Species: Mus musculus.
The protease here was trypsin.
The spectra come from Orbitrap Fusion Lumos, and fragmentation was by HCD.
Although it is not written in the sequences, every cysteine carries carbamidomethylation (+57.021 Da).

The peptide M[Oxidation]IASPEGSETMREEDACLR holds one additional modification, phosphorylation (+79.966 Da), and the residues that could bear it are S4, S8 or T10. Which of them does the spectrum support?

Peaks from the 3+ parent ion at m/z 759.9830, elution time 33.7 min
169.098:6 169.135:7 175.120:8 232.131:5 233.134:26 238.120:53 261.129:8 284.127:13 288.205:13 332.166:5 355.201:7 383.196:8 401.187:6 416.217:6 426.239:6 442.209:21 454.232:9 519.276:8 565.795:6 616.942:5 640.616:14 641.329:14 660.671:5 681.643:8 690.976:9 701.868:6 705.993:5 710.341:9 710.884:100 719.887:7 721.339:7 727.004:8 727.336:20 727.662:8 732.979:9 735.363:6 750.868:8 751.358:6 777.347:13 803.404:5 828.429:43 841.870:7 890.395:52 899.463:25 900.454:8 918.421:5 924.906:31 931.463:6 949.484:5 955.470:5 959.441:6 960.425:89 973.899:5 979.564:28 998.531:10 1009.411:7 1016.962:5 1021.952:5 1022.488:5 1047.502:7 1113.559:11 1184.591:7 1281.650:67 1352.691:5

Answer: S4 (M[Oxidation]IAS[Phospho]PEGSETMREEDACLR). Fits S4, not S8: y13++ at 777.347, y14++ at 841.870 and y15++ at 890.395. Agreement with y13++ at 777.347, y14++ at 841.870 and y15++ at 890.395 is found for S4 but not for T10.

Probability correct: 0.99
Explained peaks:
175.120: y1+ +R
288.205: y2+ +L
519.276: y4+ +AC
777.347: y13++
841.870: y14++ +E
890.395: y15++ +P
973.899: y16++ +S[Phospho]
1009.411: y17++ +A
261.129: b2+ +M[Oxidation]I
332.166: b3+ +A
924.906: y16-H3PO4++
960.425: y17-H3PO4++
1016.962: y18-H3PO4++
401.187: b4-H3PO4+
233.134: a2+
284.127: internal PEG